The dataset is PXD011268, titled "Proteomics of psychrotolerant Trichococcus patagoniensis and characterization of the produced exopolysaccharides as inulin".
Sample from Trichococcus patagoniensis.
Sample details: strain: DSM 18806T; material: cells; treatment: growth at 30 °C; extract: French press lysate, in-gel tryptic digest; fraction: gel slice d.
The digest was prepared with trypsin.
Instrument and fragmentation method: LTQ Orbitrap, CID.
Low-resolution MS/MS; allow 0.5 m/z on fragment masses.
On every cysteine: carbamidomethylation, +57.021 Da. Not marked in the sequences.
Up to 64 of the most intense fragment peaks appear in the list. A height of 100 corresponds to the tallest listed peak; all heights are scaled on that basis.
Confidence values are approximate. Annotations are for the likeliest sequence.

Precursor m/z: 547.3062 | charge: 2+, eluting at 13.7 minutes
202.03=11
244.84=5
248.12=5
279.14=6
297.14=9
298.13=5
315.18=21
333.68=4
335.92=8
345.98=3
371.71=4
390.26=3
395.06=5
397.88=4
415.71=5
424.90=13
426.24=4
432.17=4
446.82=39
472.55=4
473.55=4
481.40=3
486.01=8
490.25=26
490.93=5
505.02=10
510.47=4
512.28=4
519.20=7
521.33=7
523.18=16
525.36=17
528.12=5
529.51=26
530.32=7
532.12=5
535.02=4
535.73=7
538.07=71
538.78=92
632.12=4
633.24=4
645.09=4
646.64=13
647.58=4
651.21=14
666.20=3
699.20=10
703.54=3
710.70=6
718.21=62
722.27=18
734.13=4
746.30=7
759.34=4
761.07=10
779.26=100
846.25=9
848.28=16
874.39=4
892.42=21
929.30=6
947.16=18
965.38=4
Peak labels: 248.12 -> y2; 395.06 -> y3; 523.18 -> y4; 651.21 -> y5; 722.27 -> y6; 779.26 -> y7; 892.42 -> y8; 446.82 -> y8(2+); 490.25 -> y9(2+); 202.03 -> b2; 315.18 -> b3; 699.20 -> b7; 846.25 -> b8; 633.24 -> y5-18; 874.39 -> y8-18; 297.14 -> b3-18; 929.30 -> b9-18; 538.07 -> precursor-18(2+)
Proposed peptides:
- NSLGAKQFTK - 99%
Modified residues: none
Chemical formula: C48H80N14O15
Calculated monoisotopic mass: 1092.5928 Da
Matched intensity: 46%
Taxon: Trichococcus patagoniensis
Observed mass: 1092.598 Da
Order not shown by the fragments: T9-K10